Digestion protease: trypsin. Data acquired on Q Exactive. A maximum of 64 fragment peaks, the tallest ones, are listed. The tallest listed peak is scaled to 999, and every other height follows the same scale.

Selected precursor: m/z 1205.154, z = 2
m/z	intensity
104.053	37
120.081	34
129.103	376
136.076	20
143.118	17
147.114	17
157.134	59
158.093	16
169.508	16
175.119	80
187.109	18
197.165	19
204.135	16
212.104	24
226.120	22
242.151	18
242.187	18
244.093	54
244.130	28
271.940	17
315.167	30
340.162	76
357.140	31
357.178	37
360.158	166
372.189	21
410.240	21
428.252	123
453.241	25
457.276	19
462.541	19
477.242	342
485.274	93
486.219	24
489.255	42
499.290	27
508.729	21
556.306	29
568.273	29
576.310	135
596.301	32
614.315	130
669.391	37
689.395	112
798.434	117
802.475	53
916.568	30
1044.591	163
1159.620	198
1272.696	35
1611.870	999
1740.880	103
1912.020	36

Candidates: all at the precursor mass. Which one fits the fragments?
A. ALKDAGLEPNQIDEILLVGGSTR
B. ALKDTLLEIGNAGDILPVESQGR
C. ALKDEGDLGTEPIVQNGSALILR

(A)

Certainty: 99%
Fragment ions:
y15 1611.870
y5 477.242
y11 1159.620
y10 1044.591
y6 576.310
b4 428.252
b8 798.434
y7 689.395
y16 1740.880
y1 175.119
internal-PNQ 340.162
a2 157.134
internal-DAG 244.093
y8 802.475
b7 669.391
internal-QID 357.178
y12 1272.696
internal-KDA 315.167
internal-PNQID 568.273
b6 556.306
internal-KD 244.130
b5 499.290
internal-PNQI 453.241
internal-QIDE 486.219
internal-PN 212.104
internal-KDAG 372.189
b4-H2O 410.240
internal-QI 242.151
internal-LK 242.187
y1-NH3 158.093